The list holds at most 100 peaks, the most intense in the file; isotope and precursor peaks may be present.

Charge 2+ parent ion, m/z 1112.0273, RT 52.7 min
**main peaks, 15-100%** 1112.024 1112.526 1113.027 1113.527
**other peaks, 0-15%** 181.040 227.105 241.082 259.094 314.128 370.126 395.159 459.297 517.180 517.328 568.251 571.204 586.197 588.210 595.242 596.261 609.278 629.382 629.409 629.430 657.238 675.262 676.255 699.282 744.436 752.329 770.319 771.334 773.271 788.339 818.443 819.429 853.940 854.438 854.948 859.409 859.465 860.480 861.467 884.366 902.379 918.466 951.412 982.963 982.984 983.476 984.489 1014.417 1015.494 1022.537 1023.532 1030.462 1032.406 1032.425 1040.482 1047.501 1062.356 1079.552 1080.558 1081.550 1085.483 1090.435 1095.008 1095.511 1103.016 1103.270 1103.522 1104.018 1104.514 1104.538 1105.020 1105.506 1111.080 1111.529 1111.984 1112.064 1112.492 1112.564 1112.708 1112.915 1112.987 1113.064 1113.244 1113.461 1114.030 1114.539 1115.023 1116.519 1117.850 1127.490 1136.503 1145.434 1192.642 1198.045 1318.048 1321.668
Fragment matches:
prec^2 13C	1112.53
prec^2	1112.02
prec-NH3^2	1103.52
prec-NH3^2 13C	1104.02
prec-H2O^2	1103.02
y10	1079.55
y6	629.41
b5	588.21
b7-H2O	770.32
y8	859.47
prec-NH3^2 13C2	1104.51
y17^2	918.47
y7	744.44
b6-H2O	657.24
y19^2	1047.50
y10 13C	1080.56
b7	788.34
y11	1192.64
b3-H2O	370.13
y16^2 13C	854.44
y16^2	853.94
y9	1022.54
y9 13C	1023.53
b4	517.18
b10-NH3	1127.49
b6	675.26
b8-H2O	884.37
y18^2	982.98
prec-NH3^2 13C3	1105.02
b8	902.38
b19-NH3^2	1030.46
y12	1321.67
b2	259.09
b2-H2O	241.08
y4	459.30
Match: EEEEASLNEIGYDDIGGVRK
How sure: confident, 99%
Competing matches: none in contention
PTMs: none; Chemical formula: C93H147N25O38; Calculated monoisotopic mass: 2222.0339 Da; Precursor mass error: +2.8 ppm; Bonds covered: 15 of 19; Precursor neutral mass: 2222.040 Da; Residues whose order the peaks leave open: I15-G16, G17-K20

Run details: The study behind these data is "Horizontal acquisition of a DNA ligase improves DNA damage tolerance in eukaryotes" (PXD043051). Biological source: Adineta vaga. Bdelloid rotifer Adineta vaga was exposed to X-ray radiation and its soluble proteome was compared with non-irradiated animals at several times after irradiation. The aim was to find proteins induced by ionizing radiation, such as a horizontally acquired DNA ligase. Sample details: material: whole animal soluble protein extract. Enzyme: trypsin. The mass spectrometer used for acquisition was timsTOF Pro.